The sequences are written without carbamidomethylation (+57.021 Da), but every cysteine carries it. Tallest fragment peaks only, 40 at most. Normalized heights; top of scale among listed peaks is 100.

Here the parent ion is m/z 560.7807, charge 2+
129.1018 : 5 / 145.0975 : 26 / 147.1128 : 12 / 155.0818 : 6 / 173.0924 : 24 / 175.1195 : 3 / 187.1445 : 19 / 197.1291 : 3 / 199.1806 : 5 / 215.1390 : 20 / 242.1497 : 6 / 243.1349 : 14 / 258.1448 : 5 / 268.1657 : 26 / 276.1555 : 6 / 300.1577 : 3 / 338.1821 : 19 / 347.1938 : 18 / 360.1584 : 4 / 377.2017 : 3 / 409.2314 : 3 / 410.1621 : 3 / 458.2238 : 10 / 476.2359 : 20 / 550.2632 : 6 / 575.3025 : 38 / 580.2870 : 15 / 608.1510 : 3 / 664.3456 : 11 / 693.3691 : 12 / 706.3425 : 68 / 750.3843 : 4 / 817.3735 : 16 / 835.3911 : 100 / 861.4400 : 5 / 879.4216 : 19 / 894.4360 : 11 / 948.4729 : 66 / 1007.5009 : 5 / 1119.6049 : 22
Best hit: ATLEMVEAEK
Estimated probability: 0.99
Modifications: none | Molecular formula: C47H81N11O18S | Calculated mass: 1119.5482 Da | Error: -1.2 ppm | Share of listed intensity explained: 77% | Backbone bonds with an ion: 8 of 9 | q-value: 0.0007 | Source protein: Tether containing UBX domain for GLUT4 isoform X1 (LOC113495775, A0A7E5VQQ9) | Position in protein: 67-76 | Taxon: Trichoplusia ni | Residues the ladder does not order: A1-T2
Assigned peaks: 147.1128 [y(1)]; 276.1555 [y(2)]; 347.1938 [y(3)]; 476.2359 [y(4)]; 575.3025 [y(5)]; 706.3425 [y(6)]; 835.3911 [y(7)]; 948.4729 [y(8)]; 173.0924 [b(2)]; 129.1018 [y(1)-18]; 258.1448 [y(2)-18]; 458.2238 [y(4)-18]; 817.3735 [y(7)-18]; 155.0818 [b(2)-18]; 268.1657 [b(3)-18]; 145.0975 [a(2)]; 187.1445 [int. TL-28]; 197.1291 [int. TL-18]; 215.1390 [int. TL]; 243.1349 [int. LE]; 300.1577 [int. VEA]; 360.1584 [int. EMV]

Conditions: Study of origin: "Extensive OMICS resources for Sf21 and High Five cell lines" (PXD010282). The study covers Spodoptera frugiperda and Trichoplusia ni. Recorded for this sample: strain: High Five; material: cells; extract: tryptic peptides, high pH reversed-phase prefractionated; method: MaxQuant Andromeda peak list, HCD FTMS. Protease for the digest: trypsin. The peak lists were processed by MaxQuant, which moves fragments of known charge to their 1+ m/z.